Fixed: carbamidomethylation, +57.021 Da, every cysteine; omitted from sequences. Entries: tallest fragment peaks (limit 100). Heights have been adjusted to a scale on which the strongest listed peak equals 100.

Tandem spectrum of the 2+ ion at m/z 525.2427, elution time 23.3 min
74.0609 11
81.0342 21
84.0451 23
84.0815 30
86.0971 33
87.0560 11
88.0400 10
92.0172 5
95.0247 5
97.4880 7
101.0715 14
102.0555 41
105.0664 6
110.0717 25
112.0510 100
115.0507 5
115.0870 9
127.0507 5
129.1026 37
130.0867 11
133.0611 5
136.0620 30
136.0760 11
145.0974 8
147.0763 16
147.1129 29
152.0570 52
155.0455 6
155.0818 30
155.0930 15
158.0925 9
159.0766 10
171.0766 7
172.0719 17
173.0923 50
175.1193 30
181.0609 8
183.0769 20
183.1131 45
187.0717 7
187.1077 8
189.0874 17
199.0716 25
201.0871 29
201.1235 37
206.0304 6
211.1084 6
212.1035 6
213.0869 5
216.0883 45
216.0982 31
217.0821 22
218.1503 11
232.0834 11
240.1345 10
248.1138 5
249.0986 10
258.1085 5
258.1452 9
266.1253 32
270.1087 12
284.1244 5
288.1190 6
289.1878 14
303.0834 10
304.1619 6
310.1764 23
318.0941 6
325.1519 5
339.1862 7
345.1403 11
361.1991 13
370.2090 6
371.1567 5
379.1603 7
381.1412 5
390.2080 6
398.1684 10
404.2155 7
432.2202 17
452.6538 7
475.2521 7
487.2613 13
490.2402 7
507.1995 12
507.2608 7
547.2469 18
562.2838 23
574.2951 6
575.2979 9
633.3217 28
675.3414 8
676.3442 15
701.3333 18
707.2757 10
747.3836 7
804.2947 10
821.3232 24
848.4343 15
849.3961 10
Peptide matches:
* EASEASADAAK (99%)
Molecular formula: C41H68N12O20
Monoisotopic mass: 1048.4673 Da
Cleavages seen: 9 of 10
Order not shown by the fragments: E1-A2
Matched peaks:
- y1 +K, 147.1129
- y2 +A, 218.1503
- y3 +A, 289.1878
- y4 +D, 404.2155
- y5 +A, 475.2521
- y6 +S, 562.2838
- y7 +A, 633.3217
- y9 +SE, 849.3961
- b2 +EA, 201.0871
- b3 +S, 288.1190
- y1-H2O, 129.1026
- y1-NH3, 130.0867
- y2-NH3, 201.1235
- b2-H2O, 183.0769
- b3-H2O, 270.1087
- a1, 102.0555
- a2, 173.0923
- int ADA, 258.1085
- int ASAD, 345.1403
- imm(E-H2O), 84.0451
- imm(K-NH3), 84.0815
- imm(D), 88.0400

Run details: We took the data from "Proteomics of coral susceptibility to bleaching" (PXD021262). The sample: organism: Montipora capitata; material: coral tissue and skeletal matrix. The digest was prepared with trypsin. These are HCD spectra acquired on Q Exactive.